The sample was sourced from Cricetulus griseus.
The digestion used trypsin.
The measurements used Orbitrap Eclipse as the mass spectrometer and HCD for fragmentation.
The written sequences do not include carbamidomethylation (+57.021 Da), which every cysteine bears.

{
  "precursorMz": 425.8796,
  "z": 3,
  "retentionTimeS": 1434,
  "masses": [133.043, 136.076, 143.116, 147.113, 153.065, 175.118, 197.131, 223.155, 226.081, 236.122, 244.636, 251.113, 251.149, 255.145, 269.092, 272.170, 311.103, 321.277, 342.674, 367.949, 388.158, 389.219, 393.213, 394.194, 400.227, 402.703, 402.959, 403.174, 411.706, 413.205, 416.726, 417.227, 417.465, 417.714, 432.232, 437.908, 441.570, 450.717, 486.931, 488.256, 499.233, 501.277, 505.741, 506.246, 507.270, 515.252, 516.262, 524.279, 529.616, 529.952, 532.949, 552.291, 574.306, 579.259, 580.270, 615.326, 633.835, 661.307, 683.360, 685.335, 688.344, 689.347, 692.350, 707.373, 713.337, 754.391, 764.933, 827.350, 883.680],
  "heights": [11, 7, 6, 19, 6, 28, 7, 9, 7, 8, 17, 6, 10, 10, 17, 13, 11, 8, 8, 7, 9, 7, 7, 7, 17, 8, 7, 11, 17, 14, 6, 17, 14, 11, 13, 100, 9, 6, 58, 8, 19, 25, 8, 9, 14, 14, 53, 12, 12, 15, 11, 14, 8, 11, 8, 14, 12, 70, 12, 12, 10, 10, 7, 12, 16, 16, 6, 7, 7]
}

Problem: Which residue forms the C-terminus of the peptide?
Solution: R, arginine.

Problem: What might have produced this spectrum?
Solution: KCNIVCTQPR
Confidence: 99%

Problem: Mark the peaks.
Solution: 133.043 is immonium C(cam), 175.118 is y1, 255.145 is y2-NH3, 272.170 is y2, 400.227 is y3, 403.174 is b3, 499.233 is b4-NH3, 501.277 is y4, 516.262 is b4, 615.326 is b5, 661.307 is y5

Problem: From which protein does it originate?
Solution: ATP-dependent RNA helicase DHX29 (DHX29, A0A061IH80), residues 621 to 630.

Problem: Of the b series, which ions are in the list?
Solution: b3, b4 and b5.

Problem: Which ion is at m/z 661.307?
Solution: The annotation at m/z 661.307 is y5, which stands for the last 5 residues (CTQPR), charge 1+.

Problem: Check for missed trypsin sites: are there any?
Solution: The number of missed sites is 1: after K1.